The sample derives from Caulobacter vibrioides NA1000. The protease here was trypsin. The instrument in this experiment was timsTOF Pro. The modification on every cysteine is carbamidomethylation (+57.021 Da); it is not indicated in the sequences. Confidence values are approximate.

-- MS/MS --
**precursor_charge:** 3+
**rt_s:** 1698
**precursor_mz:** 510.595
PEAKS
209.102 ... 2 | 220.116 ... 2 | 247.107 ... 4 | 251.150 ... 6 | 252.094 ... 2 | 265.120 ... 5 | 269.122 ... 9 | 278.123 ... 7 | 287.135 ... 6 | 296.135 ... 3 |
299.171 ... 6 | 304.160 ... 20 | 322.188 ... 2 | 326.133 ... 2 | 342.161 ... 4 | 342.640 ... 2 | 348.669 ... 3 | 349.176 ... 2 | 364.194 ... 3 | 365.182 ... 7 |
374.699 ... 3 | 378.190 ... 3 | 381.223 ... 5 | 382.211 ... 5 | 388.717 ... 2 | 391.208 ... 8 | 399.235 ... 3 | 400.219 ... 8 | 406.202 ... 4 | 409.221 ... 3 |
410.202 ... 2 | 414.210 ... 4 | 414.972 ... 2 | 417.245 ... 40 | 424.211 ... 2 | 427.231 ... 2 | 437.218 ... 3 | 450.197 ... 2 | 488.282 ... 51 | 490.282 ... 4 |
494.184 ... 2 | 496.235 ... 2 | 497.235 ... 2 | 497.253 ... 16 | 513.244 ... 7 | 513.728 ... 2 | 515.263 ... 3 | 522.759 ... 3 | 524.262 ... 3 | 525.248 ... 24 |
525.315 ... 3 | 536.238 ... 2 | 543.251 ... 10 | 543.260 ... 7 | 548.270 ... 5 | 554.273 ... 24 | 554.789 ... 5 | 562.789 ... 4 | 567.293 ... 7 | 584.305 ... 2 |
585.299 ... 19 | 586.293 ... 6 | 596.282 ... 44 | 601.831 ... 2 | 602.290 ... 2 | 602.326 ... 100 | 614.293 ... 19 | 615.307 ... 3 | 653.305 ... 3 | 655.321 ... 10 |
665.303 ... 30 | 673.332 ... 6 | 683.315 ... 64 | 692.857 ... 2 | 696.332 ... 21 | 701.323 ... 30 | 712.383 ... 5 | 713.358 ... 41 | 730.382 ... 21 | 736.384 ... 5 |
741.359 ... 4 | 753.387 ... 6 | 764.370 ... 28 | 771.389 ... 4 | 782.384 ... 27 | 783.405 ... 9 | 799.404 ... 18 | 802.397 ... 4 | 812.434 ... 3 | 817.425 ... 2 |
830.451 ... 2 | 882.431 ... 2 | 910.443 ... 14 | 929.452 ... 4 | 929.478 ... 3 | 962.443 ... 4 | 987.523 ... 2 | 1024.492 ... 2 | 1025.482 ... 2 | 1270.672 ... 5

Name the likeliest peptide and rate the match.
EYIHASVQNALER (99%)

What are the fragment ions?
602.326 y5, 683.315 b6-H2O, 488.282 y4, 596.282 b5-H2O, 713.358 y6-NH3, 417.245 y3, 701.323 b6, 782.384 b7-H2O, 554.273 y10-NH3²⁺, 525.248 b4-H2O, 730.382 y6, 304.160 y2, 585.299 y5-NH3, 614.293 b5, 910.443 b8-H2O, 400.219 y3-NH3, 278.123 internal-HAS-H2O, 543.260 b4, 513.244 b9-NH3²⁺, 299.171 internal-NAL, 287.135 y2-NH3, 251.150 internal-IH, 673.332 a6, 712.383 y6-H2O, 265.120 a2, 548.270 b10-H2O²⁺, 342.161 b6-H2O²⁺, 562.789 y10²⁺, 406.202 b3, 515.263 a4, 399.235 y3-H2O, 409.221 internal-IHAS, 812.434 y7-NH3, 296.135 internal-HAS, 584.305 y5-H2O, 987.523 y9, 427.231 internal-QNAL, 322.188 internal-IHA, 209.102 internal-HA, 1024.492 b9-H2O, 1025.482 b9-NH3

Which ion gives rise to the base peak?
Peak m/z 602.326 -> y5: the last 5 residues (NALER), charge 1+.

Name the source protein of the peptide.
Serine--tRNA ligase (serS, B8GX53), residues 267 to 279.